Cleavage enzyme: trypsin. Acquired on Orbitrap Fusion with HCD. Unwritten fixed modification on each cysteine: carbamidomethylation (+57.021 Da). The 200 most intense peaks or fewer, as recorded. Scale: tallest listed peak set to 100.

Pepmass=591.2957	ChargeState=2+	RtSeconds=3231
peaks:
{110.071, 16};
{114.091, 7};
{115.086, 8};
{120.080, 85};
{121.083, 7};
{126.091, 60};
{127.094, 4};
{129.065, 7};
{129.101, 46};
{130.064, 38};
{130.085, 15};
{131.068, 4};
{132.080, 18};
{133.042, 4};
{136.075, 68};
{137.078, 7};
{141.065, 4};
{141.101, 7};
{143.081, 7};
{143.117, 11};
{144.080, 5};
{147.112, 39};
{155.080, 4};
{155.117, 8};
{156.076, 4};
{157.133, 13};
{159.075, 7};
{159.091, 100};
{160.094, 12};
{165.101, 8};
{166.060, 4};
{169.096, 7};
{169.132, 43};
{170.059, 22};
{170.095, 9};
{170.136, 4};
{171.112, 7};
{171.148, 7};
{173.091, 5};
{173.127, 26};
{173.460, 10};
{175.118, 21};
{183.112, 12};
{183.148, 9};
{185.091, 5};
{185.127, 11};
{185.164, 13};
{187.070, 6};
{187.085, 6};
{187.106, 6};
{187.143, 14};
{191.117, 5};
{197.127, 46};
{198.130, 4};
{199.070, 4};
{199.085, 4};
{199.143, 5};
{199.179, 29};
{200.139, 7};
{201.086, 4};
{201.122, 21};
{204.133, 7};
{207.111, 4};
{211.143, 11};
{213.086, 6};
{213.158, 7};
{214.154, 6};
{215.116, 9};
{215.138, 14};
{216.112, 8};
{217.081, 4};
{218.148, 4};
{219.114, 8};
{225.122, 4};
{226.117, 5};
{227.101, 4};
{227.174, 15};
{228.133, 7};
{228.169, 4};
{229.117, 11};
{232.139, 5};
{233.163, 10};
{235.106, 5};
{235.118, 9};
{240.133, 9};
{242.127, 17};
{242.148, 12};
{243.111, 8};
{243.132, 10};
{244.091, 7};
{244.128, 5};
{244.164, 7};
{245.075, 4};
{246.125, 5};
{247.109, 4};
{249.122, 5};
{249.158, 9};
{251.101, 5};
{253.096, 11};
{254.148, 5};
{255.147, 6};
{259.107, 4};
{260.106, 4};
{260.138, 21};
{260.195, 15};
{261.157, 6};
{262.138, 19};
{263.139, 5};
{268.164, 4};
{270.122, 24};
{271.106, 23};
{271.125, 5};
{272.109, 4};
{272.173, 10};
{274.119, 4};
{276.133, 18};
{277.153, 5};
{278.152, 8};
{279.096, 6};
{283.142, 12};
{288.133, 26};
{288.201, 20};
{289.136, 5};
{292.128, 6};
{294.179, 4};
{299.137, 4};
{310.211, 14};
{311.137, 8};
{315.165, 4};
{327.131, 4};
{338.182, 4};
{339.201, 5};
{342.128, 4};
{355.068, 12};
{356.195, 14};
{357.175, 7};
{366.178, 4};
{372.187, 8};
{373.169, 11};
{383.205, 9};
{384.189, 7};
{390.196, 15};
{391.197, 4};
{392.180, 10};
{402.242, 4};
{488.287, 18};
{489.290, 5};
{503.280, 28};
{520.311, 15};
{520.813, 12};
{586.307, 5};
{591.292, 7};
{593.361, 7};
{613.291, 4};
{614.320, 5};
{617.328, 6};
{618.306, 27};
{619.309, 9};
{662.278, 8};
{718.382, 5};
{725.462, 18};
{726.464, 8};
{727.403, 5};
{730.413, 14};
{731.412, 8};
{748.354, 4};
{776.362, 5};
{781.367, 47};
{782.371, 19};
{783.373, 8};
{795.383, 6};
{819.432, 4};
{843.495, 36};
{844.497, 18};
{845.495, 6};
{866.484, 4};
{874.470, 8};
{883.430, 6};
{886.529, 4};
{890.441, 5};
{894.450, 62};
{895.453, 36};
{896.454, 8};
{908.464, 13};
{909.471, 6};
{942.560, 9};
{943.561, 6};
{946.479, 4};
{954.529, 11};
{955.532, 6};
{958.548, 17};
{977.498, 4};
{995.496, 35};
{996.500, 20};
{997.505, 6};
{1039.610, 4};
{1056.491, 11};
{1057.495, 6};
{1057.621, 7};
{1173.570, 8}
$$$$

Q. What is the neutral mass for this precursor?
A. Evaluating 2 × (m/z − 1.00728) gives 1180.577 Da.

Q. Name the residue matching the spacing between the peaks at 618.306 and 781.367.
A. Measured gap 163.061 versus residue mass 163.063: a match to tyrosine (Y).

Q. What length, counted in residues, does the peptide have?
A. 9 residues long.

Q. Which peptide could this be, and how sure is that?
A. WTLYDLQDK
How sure: secure
Runners-up: none

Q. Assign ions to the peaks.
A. 159.09 immonium W; 136.08 immonium Y; 894.45 y7; 781.37 y6; 129.10 y1-H2O; 147.11 y1; 895.45 y7 M+1; 995.50 y8; 503.28 y4; 618.31 y5; 288.13 b2; 270.12 b2-H2O; 260.14 a2; 996.50 y8 M+1; 262.14 y2; 782.37 y6 M+1; 390.20 y3; 130.09 y1-NH3; 160.09 immonium W M+1; 373.17 y3-NH3; 392.18 internal-LYD; 619.31 y5 M+1; 383.21 b3-H2O; 896.45 y7 M+2; 783.37 y6 M+2; 372.19 y3-H2O; 591.29 parent 2+; 357.18 internal-DLQ; 137.08 immonium Y M+1; 997.51 y8 M+2; 263.14 y2 M+1; 244.13 y2-H2O; 289.14 b2 M+1; 271.13 b2-H2O M+1; 391.20 y3 M+1

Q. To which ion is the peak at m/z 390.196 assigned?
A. The ion y3 gives the peak at m/z 390.196; it corresponds to the last 3 residues (QDK), charge 1+.

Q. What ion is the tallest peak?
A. At m/z 159.091: immonium W, corresponding to the immonium ion of tryptophan.

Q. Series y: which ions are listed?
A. y1, y2, y3, y4, y5, y6, y7 and y8.

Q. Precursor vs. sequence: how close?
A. Calc. m/z 591.2955, error +0.3 ppm.